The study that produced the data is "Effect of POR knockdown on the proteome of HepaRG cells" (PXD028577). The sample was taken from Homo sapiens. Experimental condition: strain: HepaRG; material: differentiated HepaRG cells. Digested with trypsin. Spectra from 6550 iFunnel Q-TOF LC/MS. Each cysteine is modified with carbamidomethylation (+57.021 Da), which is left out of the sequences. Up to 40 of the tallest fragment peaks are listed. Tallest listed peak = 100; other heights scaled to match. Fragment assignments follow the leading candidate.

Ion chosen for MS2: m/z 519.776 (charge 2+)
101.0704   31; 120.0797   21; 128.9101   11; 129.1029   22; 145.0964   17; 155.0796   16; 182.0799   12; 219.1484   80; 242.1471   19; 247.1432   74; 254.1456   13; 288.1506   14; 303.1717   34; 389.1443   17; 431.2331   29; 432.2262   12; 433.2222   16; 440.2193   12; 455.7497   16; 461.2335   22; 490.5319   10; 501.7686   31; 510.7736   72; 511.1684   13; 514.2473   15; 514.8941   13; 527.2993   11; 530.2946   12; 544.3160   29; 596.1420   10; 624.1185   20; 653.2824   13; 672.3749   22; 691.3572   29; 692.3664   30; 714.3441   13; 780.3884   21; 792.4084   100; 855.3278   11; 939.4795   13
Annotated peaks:
* 691.3572 = y_7+
* 792.4084 = y_8+
* 939.4795 = y_9+
* 247.1432 = b_2+
* 692.3664 = b_7+
* 129.1029 = y_1-H2O+
* 461.2335 = y_9-H2O++
* 431.2331 = b_4-H2O+
* 530.2946 = b_5-H2O+
* 219.1484 = a_2+
* 510.7736 = precursor-H2O++
* 120.0797 = imm. F
Hits:
- VFTTVGSAEK: 0.90
Molecular formula: C46H75N11O16; Monoisotopic mass: 1037.5393 Da; Bonds covered: 4 of 9; From protein: Fatty acid synthase (FASN, P49327); Residues: 1695-1704; Species: Homo sapiens; Neutral mass: 1037.537 Da